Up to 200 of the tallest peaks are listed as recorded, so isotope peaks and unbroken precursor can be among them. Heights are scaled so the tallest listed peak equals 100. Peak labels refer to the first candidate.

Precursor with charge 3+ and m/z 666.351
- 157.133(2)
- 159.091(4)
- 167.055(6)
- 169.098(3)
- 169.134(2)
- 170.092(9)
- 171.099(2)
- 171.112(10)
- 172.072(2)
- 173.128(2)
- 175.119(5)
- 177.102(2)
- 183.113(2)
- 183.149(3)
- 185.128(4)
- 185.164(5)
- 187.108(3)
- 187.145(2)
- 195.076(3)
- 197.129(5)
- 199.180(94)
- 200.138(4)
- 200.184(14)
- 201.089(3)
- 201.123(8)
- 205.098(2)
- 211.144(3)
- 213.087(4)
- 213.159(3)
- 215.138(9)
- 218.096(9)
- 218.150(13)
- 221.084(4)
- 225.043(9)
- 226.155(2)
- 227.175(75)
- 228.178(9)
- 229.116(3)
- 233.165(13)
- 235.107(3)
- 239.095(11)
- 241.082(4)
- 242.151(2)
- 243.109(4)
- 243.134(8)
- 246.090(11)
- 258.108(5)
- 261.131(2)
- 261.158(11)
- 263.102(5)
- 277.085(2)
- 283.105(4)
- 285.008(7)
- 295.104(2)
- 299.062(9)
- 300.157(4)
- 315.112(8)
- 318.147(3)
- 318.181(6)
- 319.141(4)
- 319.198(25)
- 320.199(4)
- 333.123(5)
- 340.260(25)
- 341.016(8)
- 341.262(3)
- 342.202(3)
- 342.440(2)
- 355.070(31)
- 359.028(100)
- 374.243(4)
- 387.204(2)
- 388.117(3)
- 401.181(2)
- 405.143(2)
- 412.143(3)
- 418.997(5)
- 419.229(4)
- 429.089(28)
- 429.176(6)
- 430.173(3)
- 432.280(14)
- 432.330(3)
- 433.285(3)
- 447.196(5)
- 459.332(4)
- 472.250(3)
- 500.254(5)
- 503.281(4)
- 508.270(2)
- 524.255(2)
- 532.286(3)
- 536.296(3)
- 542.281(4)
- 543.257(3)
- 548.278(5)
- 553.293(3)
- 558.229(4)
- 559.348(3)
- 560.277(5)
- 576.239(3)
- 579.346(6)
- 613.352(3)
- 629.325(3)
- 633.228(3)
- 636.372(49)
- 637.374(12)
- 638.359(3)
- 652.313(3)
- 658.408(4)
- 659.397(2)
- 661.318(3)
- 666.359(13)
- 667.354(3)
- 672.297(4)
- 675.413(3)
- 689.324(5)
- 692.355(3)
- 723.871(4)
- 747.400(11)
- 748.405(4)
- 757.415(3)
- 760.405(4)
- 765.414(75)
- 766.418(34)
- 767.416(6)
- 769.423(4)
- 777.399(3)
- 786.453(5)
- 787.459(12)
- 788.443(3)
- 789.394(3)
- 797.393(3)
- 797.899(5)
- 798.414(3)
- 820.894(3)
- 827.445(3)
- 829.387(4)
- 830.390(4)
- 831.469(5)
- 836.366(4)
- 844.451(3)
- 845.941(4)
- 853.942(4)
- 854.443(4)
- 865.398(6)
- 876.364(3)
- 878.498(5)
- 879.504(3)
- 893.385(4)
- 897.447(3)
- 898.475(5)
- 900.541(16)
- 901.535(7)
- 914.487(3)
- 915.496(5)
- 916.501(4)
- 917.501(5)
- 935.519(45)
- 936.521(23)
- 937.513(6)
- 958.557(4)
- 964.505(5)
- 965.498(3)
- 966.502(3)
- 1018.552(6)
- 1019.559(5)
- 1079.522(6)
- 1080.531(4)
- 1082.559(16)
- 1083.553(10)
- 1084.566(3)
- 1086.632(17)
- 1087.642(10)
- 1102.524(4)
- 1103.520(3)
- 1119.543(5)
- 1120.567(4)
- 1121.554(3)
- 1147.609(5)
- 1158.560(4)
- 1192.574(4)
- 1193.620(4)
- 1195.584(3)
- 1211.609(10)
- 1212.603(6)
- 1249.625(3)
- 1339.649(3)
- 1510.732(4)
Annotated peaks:
y2	218.150
y3	319.198
y4	432.280
y5	579.346
y6	636.372
y7	765.414
y8	878.498
y9	935.519
y10	1082.559
y11	1211.609
y12	1339.649
y14	1510.732
b2	227.175
b3	340.260
b7	786.453
b8	915.496
b10	1119.543
y2-H2O	200.138
y2-NH3	201.123
y7-H2O	747.400
y9-H2O	917.501
y10-CH4SO	1018.552
y12-H2O++	661.318
y15-NH3++	820.894
b7-NH3	769.423
b8-NH3	898.475
b10-NH3	1102.524
a2	199.180
internal GI	171.112
internal GN	172.072
internal FG-CO	177.102
internal LT-CO	187.145
internal LT-H2O	197.129
internal FG	205.098
internal LT	215.138
internal LF-CO	233.165
internal NQ	243.109
internal IE	243.134
internal QE	258.108
internal LF	261.158
internal EM[+15.9949]	277.085
internal GIE	300.157
internal M[+15.9949]GI	318.147
internal LFG	318.181
internal FGN	319.141
internal ILF	374.243
internal QEM[+15.9949]	405.143
internal GFLT	419.229
internal GNQE	429.176
internal FGNQ	447.196
a2 13C	200.184
b2 13C	228.178
y3 13C	320.199
b3 13C	341.262
y4 13C	433.285
y6 13C	637.374
y7-H2O 13C	748.405
y7 13C	766.418
y7 13C2	767.416
y8 13C	879.504
b8 13C	916.501
y9 13C	936.521
y10-CH4SO 13C	1019.559
y10 13C	1083.553
b10-NH3 13C	1103.520
y11 13C	1212.603
Shortlist:
- LILFGNQEM[+15.9949]GIEGFLTAK (99%)
Modified residues: oxidation on M9; Molecular formula: C91H145N21O27S; Calculated mass: 1996.0339 Da; Explained intensity: 54%; Backbone bonds with an ion: 14 of 17; Neutral mass: 1996.031 Da

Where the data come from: Organism of origin: Aquifex aeolicus. Recorded for this sample: strain: VF5; material: cells; medium: SME mineral medium with thiosulfate under H2/CO2; time: late exponential phase; extract: total protein extract (5% SDS), S-Trap digestion. Protease for the digest: trypsin. Instrument used: Q Exactive. Fragmentation used: HCD.